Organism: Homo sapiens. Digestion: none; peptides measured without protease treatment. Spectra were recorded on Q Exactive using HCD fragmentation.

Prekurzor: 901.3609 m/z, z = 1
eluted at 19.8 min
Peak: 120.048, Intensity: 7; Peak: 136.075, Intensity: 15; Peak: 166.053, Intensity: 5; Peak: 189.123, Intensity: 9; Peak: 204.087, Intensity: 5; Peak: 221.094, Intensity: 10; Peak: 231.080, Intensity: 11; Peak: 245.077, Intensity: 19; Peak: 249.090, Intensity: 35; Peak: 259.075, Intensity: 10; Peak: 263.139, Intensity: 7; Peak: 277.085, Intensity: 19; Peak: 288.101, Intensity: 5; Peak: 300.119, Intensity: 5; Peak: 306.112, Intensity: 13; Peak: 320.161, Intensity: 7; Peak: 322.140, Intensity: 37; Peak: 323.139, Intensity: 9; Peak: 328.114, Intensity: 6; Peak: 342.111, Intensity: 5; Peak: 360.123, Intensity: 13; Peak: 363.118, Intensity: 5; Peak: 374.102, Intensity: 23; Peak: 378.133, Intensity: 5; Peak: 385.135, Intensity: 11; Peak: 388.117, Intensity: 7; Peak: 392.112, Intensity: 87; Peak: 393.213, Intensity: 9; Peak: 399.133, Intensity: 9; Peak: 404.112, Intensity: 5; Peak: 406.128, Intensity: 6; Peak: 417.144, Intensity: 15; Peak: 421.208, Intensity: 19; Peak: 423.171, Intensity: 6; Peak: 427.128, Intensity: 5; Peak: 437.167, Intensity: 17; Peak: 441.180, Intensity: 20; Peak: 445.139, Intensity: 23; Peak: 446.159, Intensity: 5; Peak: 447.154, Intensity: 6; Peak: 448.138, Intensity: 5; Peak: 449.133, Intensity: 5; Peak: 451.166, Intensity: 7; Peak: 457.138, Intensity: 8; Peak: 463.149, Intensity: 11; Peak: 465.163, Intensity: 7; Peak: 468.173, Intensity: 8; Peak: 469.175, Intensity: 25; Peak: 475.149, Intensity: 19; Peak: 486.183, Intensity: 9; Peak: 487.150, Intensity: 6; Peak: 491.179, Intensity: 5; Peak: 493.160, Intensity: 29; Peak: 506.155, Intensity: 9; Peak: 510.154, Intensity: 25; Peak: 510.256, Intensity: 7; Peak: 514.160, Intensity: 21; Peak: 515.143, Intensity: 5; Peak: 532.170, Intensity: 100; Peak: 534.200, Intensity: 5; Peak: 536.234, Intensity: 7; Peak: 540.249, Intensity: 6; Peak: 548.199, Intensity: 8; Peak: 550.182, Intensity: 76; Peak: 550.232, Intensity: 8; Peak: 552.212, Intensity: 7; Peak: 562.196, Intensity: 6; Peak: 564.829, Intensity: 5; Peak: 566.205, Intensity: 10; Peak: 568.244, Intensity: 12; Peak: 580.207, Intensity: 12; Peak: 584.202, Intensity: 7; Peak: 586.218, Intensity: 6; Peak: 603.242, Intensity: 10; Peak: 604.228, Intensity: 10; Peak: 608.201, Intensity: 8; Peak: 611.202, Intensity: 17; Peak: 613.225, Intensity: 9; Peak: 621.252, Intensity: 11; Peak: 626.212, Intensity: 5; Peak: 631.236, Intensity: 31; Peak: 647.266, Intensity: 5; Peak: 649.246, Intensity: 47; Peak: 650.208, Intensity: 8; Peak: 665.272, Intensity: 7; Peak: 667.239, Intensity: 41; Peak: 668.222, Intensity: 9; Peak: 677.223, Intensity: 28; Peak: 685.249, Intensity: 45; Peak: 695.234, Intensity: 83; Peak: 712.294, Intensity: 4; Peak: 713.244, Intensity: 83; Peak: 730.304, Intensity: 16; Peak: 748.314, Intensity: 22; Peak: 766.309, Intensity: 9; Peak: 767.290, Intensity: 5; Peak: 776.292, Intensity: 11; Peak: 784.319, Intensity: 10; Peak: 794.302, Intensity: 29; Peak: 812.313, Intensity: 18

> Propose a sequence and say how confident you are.
DEM(+15.99)TGYVA (99%)

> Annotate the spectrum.
189.123 [y2], 510.256 [y5], 245.077 [b2], 392.112 [b3], 493.160 [b4], 550.182 [b5], 713.244 [b6], 812.313 [b7], 328.114 [b3-CH4SO], 475.149 [b4-H2O], 486.183 [b5-CH4SO], 532.170 [b5-H2O], 649.246 [b6-CH4SO], 695.234 [b6-H2O], 748.314 [b7-CH4SO], 794.302 [b7-H2O], 465.163 [a4], 685.249 [a6], 784.319 [a7], 288.101 [M(+15.99)TG-H2O internal], 306.112 [M(+15.99)TG internal], 320.161 [GYV internal], 322.140 [TGY internal], 360.123 [EM(+15.99)T-H2O internal], 378.133 [EM(+15.99)T internal], 421.208 [TGYV internal], 469.175 [M(+15.99)TGY internal], 136.075 [imm(Y)]

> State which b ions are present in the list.
b2, b3, b4, b5, b6 and b7.